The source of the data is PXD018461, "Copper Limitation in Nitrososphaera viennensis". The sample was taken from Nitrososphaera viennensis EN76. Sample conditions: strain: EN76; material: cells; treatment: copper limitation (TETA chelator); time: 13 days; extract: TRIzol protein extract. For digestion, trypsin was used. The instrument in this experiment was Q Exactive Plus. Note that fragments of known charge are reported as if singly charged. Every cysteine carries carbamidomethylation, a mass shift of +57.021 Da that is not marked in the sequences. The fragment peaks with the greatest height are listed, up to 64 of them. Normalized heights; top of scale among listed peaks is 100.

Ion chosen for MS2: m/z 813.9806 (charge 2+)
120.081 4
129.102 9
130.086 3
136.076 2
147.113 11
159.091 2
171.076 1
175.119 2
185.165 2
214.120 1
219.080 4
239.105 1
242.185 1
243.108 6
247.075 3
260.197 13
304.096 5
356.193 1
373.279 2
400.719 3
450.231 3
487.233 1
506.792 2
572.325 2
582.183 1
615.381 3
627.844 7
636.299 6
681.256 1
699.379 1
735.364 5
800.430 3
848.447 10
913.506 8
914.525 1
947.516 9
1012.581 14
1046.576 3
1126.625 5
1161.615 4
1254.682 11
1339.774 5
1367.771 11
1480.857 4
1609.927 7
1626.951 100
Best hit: REVSLNTLVNQILK [99%]
Modifications: none
Theoretical neutral mass: 1625.9465 Da
Share of listed intensity explained: 71%
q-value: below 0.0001
Protein: Uncharacterized protein (NVIE_017750, A0A060HHG0)
Order taken from the database: R1-N6
Peaks accounted for: 129.102 y1-H2O, 130.086 y1-NH3, 147.113 y1, 242.185 y2-H2O, 260.197 y2, 356.193 int NQI, 373.279 y3, 400.719 b7++, 506.792 b9++, 615.381 y5, 627.844 b11++, 699.379 b6, 800.430 b7, 913.506 b8, 1012.581 b9, 1126.625 b10, 1254.682 b11, 1339.774 a12, 1367.771 b12, 1480.857 b13, 1626.951 parent